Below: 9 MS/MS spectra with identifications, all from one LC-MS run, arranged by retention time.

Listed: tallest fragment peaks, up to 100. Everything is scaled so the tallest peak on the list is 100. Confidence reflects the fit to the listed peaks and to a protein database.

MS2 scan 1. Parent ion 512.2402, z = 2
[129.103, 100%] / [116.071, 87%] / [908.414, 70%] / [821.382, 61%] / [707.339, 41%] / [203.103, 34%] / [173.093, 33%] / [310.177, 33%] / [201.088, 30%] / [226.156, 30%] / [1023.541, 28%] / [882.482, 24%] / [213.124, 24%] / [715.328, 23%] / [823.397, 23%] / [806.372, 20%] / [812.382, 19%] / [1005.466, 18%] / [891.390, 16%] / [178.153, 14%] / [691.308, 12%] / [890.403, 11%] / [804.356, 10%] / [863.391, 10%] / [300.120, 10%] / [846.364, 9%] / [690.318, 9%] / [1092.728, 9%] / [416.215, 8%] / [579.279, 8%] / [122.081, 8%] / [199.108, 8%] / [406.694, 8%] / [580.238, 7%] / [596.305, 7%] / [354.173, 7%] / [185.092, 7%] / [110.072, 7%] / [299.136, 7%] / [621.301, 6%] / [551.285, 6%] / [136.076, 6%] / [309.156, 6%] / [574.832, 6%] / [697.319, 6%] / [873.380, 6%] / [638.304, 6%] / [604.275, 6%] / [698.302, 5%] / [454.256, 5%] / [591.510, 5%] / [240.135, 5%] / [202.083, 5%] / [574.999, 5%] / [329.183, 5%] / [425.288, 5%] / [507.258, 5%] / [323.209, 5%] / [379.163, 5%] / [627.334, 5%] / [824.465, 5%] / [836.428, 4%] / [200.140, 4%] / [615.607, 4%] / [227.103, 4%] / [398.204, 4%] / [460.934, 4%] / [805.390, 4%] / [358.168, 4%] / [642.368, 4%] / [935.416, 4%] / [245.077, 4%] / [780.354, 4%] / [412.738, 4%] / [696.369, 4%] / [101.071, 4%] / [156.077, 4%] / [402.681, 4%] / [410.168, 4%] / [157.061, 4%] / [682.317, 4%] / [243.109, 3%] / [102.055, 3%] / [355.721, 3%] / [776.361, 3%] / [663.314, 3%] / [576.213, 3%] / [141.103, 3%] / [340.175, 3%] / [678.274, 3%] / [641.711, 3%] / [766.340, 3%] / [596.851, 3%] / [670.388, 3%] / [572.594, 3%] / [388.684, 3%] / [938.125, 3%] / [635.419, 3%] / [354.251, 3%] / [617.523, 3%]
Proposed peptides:
1) AEKSYQNSP - confident
Backbone bonds with an ion: 7 of 8
Taxon: Homo sapiens
Residues whose order the peaks leave open: A1-E2
Assigned peaks: 101.07 is imm Q, 102.06 is imm E, 116.07 is y1, 136.08 is imm Y, 173.09 is a2, 185.09 is y2-H2O, 201.09 is b2, 202.08 is internal NS, 203.10 is y2, 243.11 is internal QN, 299.14 is y3-H2O, 300.12 is y3-NH3, 329.18 is b3, 354.17 is b6^2, 379.16 is internal SYQ, 398.20 is b4-H2O, 402.68 is b7-NH3^2, 416.22 is b4, 507.26 is internal KSYQ, 551.29 is a5, 579.28 is b5, 678.27 is y6-NH3, 690.32 is b6-NH3, 707.34 is b6, 804.36 is b7-NH3, 805.39 is y7-H2O, 806.37 is y7-NH3, 821.38 is b7, 823.40 is y7, 890.40 is b8-H2O, 891.39 is b8-NH3, 908.41 is b8, 935.42 is y8-NH3

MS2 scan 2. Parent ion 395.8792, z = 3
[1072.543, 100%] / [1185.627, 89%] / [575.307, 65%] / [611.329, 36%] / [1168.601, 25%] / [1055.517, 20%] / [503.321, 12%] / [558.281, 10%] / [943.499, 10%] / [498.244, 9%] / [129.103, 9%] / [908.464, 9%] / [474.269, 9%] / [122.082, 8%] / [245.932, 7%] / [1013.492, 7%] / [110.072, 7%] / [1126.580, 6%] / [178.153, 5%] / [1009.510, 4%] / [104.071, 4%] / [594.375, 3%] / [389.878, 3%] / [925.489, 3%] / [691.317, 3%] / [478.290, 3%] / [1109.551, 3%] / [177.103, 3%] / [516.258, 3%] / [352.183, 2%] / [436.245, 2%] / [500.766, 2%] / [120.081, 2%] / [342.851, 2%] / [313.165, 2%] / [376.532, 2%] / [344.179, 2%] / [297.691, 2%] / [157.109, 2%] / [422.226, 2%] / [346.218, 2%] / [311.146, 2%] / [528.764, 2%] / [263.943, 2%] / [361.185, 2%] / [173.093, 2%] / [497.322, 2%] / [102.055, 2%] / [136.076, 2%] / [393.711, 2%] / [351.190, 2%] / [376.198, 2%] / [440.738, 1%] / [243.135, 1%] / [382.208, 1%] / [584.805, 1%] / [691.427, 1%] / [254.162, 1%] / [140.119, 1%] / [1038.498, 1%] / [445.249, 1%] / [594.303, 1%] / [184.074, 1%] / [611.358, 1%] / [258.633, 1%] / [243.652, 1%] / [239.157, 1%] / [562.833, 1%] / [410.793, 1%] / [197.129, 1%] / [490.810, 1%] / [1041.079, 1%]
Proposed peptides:
1) RRFDHGREL - confident
Backbone bonds with an ion: 4 of 8
Taxon: Homo sapiens
Residues whose order the peaks leave open: F3-D4, G6-R7, E8-L9
Assigned peaks: 102.06 is imm E, 110.07 is imm H, 120.08 is imm F, 157.11 is b2^2, 243.14 is y2-H2O, 351.19 is internal HGR, 389.88 is precursor-H2O^3, 474.27 is y4, 558.28 is b4-NH3, 575.31 is b4, 594.30 is y5-NH3, 611.33 is y5, 908.46 is b7-NH3, 925.49 is b7, 1185.63 is precursor

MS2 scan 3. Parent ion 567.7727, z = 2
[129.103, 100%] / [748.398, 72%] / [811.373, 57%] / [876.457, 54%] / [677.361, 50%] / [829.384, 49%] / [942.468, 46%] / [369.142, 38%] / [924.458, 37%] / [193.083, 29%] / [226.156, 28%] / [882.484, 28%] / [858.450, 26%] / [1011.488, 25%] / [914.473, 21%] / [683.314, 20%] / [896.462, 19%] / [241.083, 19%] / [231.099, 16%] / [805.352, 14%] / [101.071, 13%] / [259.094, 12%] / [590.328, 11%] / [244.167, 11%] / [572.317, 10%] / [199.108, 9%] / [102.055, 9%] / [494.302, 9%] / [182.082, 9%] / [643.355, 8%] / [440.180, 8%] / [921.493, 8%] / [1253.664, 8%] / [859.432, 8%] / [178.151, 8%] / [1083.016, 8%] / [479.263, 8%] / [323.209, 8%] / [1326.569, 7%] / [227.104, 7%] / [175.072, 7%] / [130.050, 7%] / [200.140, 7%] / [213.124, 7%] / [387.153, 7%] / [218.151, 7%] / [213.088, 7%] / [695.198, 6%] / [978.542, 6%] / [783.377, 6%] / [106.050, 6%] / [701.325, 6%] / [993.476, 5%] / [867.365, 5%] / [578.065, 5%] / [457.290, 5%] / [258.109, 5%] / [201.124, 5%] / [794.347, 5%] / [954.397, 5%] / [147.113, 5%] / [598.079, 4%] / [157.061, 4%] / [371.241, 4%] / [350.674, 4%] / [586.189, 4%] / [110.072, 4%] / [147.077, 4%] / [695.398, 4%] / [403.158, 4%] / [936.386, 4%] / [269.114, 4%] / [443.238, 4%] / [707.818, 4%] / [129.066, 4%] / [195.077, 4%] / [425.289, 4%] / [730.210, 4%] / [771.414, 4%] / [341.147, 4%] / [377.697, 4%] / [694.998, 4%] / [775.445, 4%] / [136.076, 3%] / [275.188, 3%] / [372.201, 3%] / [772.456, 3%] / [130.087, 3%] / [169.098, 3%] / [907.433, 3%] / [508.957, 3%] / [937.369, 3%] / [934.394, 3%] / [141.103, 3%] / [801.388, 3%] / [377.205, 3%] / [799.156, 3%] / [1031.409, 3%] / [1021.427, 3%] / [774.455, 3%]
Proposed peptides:
1) EEQASRQISS - confident
Backbone bonds with an ion: 8 of 9
Taxon: Homo sapiens
Residues whose order the peaks leave open: none
Assigned peaks: 101.07 is imm Q, 102.06 is a1, 106.05 is y1, 175.07 is y2-H2O, 193.08 is y2, 201.12 is internal IS, 231.10 is a2, 241.08 is b2-H2O, 258.11 is internal EQ, 259.09 is b2, 369.14 is b3-H2O, 372.20 is internal SRQ, 387.15 is b3, 440.18 is b4-H2O, 443.24 is internal QASR, 572.32 is y5-H2O, 590.33 is y5, 677.36 is y6, 683.31 is b6-H2O, 701.33 is b6, 748.40 is y7, 801.39 is a7, 811.37 is b7-H2O, 829.38 is b7, 858.45 is y8-H2O, 859.43 is y8-NH3, 876.46 is y8, 914.47 is a8, 924.46 is b8-H2O, 942.47 is b8, 1011.49 is b9-H2O

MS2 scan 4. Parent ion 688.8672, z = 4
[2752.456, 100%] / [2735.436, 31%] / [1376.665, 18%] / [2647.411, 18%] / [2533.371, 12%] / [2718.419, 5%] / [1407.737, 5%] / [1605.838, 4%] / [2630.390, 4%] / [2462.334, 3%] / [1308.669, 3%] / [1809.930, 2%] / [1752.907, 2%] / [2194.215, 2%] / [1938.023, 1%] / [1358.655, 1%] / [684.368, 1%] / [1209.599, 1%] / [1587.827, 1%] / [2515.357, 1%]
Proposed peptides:
1) MQYNRRFVNVVPTFGKKKGPNANS - fairly confident
Backbone bonds with an ion: 11 of 23
Taxon: Homo sapiens
Residues whose order the peaks leave open: M1-N9, P12-T13, G19-N21
Assigned peaks: 684.37 is precursor-H2O^4, 1209.60 is b9, 1308.67 is b10, 1407.74 is b11, 1587.83 is b13-H2O, 1605.84 is b13, 1752.91 is b14, 1809.93 is b15, 1938.02 is b16, 2194.22 is b18, 2462.33 is b21, 2515.36 is b22-H2O, 2533.37 is b22, 2630.39 is b23-NH3, 2647.41 is b23, 2752.46 is precursor

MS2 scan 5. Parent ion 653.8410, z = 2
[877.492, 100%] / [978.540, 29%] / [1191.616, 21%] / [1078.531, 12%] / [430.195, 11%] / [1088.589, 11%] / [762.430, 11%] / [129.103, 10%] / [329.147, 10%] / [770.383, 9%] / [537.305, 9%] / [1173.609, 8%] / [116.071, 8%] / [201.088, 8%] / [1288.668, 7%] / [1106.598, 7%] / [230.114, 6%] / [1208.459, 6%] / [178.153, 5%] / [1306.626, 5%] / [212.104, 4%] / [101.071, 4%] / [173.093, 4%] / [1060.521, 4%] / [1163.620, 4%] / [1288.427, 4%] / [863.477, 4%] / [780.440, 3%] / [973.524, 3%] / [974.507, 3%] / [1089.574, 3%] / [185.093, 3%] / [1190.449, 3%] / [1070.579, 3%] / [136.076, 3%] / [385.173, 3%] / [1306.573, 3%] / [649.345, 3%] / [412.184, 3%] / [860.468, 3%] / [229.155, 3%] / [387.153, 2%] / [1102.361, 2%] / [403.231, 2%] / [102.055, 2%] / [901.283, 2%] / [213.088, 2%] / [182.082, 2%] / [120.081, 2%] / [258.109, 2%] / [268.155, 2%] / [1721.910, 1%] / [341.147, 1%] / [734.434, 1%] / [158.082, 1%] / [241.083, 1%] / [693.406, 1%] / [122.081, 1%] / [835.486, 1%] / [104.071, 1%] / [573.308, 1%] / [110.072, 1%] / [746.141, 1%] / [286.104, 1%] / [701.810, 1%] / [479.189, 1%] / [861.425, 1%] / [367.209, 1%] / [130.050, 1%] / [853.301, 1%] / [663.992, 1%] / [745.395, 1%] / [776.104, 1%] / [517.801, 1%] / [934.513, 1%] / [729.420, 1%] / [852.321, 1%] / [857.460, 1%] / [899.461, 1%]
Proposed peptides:
1) AEQTPSRPPNLP - confident
Backbone bonds with an ion: 8 of 11
Taxon: Homo sapiens
Residues whose order the peaks leave open: A1-E2, P8-N10
Assigned peaks: 101.07 is imm Q, 102.06 is imm E, 116.07 is y1, 173.09 is a2, 185.09 is internal PS, 201.09 is b2, 212.10 is internal PN, 229.16 is y2, 230.11 is internal QT, 258.11 is internal EQ, 329.15 is b3, 412.18 is b4-H2O, 430.20 is b4, 537.31 is y5, 649.35 is internal PSRPPN, 693.41 is y6, 762.43 is y7-H2O, 770.38 is b7, 780.44 is y7, 860.47 is y8-NH3, 877.49 is y8, 978.54 is y9, 1060.52 is b10-H2O, 1078.53 is b10, 1088.59 is y10-H2O, 1089.57 is y10-NH3, 1106.60 is y10, 1163.62 is a11, 1173.61 is b11-H2O, 1191.62 is b11

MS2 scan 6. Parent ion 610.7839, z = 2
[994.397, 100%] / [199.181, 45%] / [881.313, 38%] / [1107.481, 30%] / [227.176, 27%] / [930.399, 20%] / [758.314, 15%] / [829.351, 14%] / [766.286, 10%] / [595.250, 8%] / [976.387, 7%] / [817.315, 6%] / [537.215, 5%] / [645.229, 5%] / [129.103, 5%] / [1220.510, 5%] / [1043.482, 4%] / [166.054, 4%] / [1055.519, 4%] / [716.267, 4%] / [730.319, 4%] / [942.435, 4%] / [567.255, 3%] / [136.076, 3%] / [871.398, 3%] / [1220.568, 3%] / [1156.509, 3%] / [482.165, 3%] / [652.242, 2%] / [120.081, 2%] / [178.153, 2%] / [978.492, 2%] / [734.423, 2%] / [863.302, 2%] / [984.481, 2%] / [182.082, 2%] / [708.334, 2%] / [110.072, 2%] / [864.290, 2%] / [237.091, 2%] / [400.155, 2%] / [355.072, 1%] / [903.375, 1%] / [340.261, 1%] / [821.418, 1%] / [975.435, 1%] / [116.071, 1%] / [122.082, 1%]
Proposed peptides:
1) ILLDNDHYAM(+15.99) - confident
Backbone bonds with an ion: 9 of 9
Taxon: Homo sapiens
Residues whose order the peaks leave open: none
Assigned peaks: 110.07 is imm H, 136.08 is imm Y, 166.05 is y1, 199.18 is a2, 227.18 is b2, 237.09 is y2, 340.26 is b3, 400.16 is y3, 482.17 is internal DNDH, 537.22 is y4, 652.24 is y5, 766.29 is y6, 817.32 is y7-CH4SO, 821.42 is b7, 863.30 is y7-H2O, 864.29 is y7-NH3, 881.31 is y7, 930.40 is y8-CH4SO, 976.39 is y8-H2O, 984.48 is b8, 994.40 is y8, 1043.48 is y9-CH4SO, 1055.52 is b9, 1107.48 is y9, 1220.57 is precursor

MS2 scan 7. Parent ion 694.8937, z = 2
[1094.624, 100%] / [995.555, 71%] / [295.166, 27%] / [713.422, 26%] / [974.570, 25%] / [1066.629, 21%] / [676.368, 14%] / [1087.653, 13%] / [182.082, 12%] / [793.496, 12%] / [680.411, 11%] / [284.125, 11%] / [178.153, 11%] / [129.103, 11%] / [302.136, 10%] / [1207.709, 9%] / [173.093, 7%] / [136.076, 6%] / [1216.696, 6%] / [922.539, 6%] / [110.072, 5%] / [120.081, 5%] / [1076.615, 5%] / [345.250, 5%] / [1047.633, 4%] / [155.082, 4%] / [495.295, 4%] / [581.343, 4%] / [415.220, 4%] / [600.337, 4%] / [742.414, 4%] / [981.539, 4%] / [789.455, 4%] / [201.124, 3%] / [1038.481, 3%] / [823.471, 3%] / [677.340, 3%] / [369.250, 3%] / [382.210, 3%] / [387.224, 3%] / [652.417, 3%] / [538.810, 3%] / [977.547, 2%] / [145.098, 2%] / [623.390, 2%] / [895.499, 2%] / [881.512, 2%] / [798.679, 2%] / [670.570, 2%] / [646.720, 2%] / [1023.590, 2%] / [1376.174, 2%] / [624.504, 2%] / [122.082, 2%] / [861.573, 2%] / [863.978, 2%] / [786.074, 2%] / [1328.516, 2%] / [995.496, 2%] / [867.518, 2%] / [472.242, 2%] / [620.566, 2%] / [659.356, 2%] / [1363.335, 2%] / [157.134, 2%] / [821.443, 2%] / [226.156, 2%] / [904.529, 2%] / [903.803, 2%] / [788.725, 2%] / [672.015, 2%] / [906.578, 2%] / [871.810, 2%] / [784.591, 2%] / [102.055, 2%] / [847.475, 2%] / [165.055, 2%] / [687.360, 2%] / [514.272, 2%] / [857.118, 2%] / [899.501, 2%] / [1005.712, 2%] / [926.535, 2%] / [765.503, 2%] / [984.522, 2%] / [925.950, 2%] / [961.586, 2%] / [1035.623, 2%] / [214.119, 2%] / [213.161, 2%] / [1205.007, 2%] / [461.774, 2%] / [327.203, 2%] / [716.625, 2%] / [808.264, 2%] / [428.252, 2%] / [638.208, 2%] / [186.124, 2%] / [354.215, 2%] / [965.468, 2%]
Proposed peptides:
1) ATELGKLPAGGVLY - confident
Backbone bonds with an ion: 10 of 13
Taxon: Homo sapiens
Residues whose order the peaks leave open: A1-T2, P8-A9
Assigned peaks: 102.06 is imm E, 136.08 is imm Y, 145.10 is a2, 155.08 is b2-H2O, 173.09 is b2, 182.08 is y1, 186.12 is internal GK, 213.16 is internal VL, 214.12 is internal GGV, 284.13 is b3-H2O, 295.17 is y2, 302.14 is b3, 327.20 is internal GGVL, 382.21 is internal PAGGV, 387.22 is a4, 415.22 is b4, 428.25 is internal ELGK, 472.24 is b5, 495.30 is internal PAGGVL, 538.81 is b12-H2O^2, 600.34 is b6, 676.37 is y7, 713.42 is b7, 789.46 is y8, 881.51 is b9, 974.57 is y10, 977.55 is b11-H2O, 995.56 is b11, 1066.63 is a12, 1076.62 is b12-H2O, 1087.65 is y11, 1094.62 is b12, 1207.71 is b13, 1216.70 is y12

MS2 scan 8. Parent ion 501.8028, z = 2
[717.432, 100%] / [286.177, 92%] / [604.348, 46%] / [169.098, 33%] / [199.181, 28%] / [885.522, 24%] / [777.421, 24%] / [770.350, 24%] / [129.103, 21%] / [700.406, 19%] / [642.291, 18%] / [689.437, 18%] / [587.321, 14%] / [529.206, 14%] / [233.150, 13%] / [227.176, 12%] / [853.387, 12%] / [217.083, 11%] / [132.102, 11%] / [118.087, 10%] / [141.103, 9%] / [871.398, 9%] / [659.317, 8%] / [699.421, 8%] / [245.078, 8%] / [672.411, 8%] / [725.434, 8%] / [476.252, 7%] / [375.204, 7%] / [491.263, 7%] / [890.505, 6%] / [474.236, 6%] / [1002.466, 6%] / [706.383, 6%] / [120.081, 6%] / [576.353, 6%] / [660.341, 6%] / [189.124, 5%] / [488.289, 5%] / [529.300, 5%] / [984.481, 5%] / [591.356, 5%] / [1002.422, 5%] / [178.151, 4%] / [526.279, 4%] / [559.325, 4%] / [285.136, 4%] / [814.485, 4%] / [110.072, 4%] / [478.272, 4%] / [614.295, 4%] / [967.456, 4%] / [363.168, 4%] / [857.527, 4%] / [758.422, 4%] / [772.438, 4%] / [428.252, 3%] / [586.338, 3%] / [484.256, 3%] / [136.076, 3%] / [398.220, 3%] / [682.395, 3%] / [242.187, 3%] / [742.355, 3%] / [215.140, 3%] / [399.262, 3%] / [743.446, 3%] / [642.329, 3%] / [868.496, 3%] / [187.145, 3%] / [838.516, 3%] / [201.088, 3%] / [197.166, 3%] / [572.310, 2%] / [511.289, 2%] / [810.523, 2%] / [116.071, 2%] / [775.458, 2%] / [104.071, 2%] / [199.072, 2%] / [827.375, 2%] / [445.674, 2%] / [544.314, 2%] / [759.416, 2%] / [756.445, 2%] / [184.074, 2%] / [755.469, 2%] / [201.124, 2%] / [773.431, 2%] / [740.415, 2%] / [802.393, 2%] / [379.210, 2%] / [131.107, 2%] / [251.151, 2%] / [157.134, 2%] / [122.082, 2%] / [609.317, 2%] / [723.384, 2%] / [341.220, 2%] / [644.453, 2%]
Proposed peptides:
1) KTFNLIPAV - confident
Backbone bonds with an ion: 5 of 8
Taxon: Homo sapiens
Residues whose order the peaks leave open: K1-N4
Assigned peaks: 118.09 is y1, 120.08 is imm F, 141.10 is internal PA-CO, 169.10 is internal PA, 189.12 is y2, 286.18 is y3, 341.22 is internal NLI, 363.17 is internal TFN, 375.20 is internal FNL, 399.26 is y4, 474.24 is b4-NH3, 476.25 is internal TFNL, 488.29 is internal FNLI, 491.26 is b4, 576.35 is a5, 586.34 is b5-H2O, 587.32 is b5-NH3, 604.35 is b5, 689.44 is a6, 699.42 is b6-H2O, 700.41 is b6-NH3, 717.43 is b6, 814.49 is b7, 857.53 is a8, 868.50 is b8-NH3, 885.52 is b8
Further peaks fit a co-eluting peptide: LLADLKTMV, charge 2, m/z 502.30; its peaks: 227.18 is b2, 478.27 is y4, 591.36 is y5, 706.38 is y6, 755.47 is b7, 777.42 is y7, 890.51 is y8

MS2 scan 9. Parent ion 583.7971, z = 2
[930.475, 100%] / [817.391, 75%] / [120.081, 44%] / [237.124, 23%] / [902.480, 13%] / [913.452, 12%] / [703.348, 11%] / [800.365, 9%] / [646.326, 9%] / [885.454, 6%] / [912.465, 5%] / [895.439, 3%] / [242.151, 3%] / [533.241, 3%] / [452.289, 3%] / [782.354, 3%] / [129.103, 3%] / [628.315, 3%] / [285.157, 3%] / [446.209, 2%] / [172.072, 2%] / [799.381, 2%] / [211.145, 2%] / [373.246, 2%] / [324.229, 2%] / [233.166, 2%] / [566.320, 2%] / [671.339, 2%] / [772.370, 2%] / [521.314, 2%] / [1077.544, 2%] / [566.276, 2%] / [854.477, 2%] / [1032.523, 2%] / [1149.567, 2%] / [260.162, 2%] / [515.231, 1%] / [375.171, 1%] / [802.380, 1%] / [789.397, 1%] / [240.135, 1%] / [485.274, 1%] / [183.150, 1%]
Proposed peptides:
1) KMDASLGNLFA - confident
Backbone bonds with an ion: 8 of 10
Taxon: Homo sapiens
Residues whose order the peaks leave open: K1-D3
Assigned peaks: 120.08 is imm F, 172.07 is internal GN, 237.12 is y2, 285.16 is internal LGN, 375.17 is b3, 446.21 is b4, 515.23 is b5-H2O, 533.24 is b5, 628.32 is b6-H2O, 646.33 is b6, 703.35 is b7, 789.40 is a8, 799.38 is b8-H2O, 800.37 is b8-NH3, 817.39 is b8, 902.48 is a9, 912.47 is b9-H2O, 913.45 is b9-NH3, 930.48 is b9, 1077.54 is b10

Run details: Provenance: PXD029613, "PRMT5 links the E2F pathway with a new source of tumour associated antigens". Sample species: Homo sapiens. HLA class I complexes immunoprecipitated with W6/32 antibody, eluted with acetic acid, peptides separated on ProSwift RP-1S into two pooled fractions (even/odd), label-free, Orbitrap Fusion Lumos. Protease treatment was omitted before the peptides were measured. Data acquired on Orbitrap Fusion Lumos.